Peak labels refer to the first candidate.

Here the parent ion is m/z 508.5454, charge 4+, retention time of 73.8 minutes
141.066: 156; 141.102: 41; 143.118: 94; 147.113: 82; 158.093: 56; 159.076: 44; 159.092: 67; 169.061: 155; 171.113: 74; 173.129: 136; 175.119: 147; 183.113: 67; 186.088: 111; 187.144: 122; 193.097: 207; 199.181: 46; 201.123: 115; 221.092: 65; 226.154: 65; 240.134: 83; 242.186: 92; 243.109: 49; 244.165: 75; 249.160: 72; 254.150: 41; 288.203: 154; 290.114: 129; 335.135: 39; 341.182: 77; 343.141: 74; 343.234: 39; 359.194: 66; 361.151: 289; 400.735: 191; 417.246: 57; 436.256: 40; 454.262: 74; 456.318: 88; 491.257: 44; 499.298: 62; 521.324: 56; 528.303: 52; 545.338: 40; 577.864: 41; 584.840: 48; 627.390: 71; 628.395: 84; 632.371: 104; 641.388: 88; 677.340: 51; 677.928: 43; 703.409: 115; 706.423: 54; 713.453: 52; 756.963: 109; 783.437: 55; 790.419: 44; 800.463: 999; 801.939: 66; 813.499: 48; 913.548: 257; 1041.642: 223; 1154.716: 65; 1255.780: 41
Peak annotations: 175.119 -> y1 +R | 288.203 -> y2 +L | 417.246 -> y3 +E | 545.338 -> y4 +K | 632.371 -> y5 +S | 703.409 -> y6 +A | 800.463 -> y7 +P | 400.735 -> y7++ | 913.548 -> y8 +I | 1041.642 -> y9 +K | 521.324 -> y9++ | 1154.716 -> y10 +I | 577.864 -> y10++ | 1255.780 -> y11 +T | 628.395 -> y11++ | 677.928 -> y12++ +V | 756.963 -> y14++ +GT | 813.499 -> y15++ +L | 186.088 -> b2 +AN | 243.109 -> b3 +G | 783.437 -> y7-NH3 | 169.061 -> b2-NH3 | 158.093 -> a2 | 141.066 -> int GT-H2O | 143.118 -> int LG-CO | 159.076 -> int GT | 171.113 -> int LG | 173.129 -> int TV-CO | 183.113 -> int TV-H2O | 193.097 -> int GY-CO | 201.123 -> int TV | 221.092 -> int GY | 242.186 -> int IK | 335.135 -> int NGY | 343.234 -> int TIK | 359.194 -> int GTVT | 456.318 -> int TIKI
Match: ANGYLGTVTIKIPASKELR [0.99]
Modifications: none
Calculated mass: 2030.1524 Da
Precursor mass error: +0.0 ppm
Share of listed intensity explained: 69%
Backbone bonds with an ion: 16 of 18
Protein match: Complement C3 (C3, A0A9L0RG95)
Precursor neutral mass: 2030.152 Da
Order not shown by the fragments: A1-N2, G6-T7

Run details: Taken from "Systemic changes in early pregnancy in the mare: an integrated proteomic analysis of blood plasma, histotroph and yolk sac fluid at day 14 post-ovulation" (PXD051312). The sample was obtained from Equus caballus. The study examines systemic proteome changes in early equine pregnancy by comparing blood plasma from pregnant and non-pregnant Thoroughbred mares at day 14 after ovulation. Plasma results were aligned with proteomes of uterine fluid (histotroph) and conceptus yolk sac fluid from 14-day pregnant mares. Proteins were cut into peptides with trypsin. These are HCD spectra.